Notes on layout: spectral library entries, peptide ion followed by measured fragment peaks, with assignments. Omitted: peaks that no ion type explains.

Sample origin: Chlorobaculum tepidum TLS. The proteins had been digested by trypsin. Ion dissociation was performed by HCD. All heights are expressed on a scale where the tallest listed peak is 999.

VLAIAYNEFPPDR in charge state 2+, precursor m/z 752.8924
185.128;138 int. LA
185.165;477 a2
213.160;655 b2
256.166;149 int. AIA
284.197;621 b3
369.250;120 int. LAIA
467.224;193 y4-NH3
484.252;722 y4
631.321;368 y5
760.364;126 y6
874.404;437 y7
1037.468;628 y8
1108.506;999 y9
1221.586;298 y10
1292.627;475 y11
Match confidence: confident, 99%

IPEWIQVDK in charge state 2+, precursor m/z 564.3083
183.149;88 a2
199.108;273 int. PE-CO
211.144;76 b2
227.103;361 int. PE
228.134;21 int. QV
242.150;53 int. IQ
244.129;35 y2-H2O
262.140;154 y2
272.176;29 int. WI-CO
300.171;27 int. WI
316.130;42 int. EW
340.187;31 b3
343.161;33 int. QVD
361.209;124 y3
411.203;26 int. EWI-H2O
413.182;216 int. PEW
428.230;80 int. WIQ
429.214;20 int. EWI
456.245;18 int. IQVD
471.256;48 y4-H2O
472.241;78 y4-NH3
489.267;184 y4
498.271;65 a4
498.762;63 y8-H2O^2
507.767;999 y8^2
526.267;95 b4
527.301;24 int. WIQV
557.273;21 int. EWIQ
602.351;231 y5
654.325;89 int. PEWIQ
753.393;60 int. PEWIQV
788.430;626 y6
899.461;60 y7-H2O
917.472;506 y7
981.504;19 b8
1014.525;375 y8
Match confidence: confident, 99%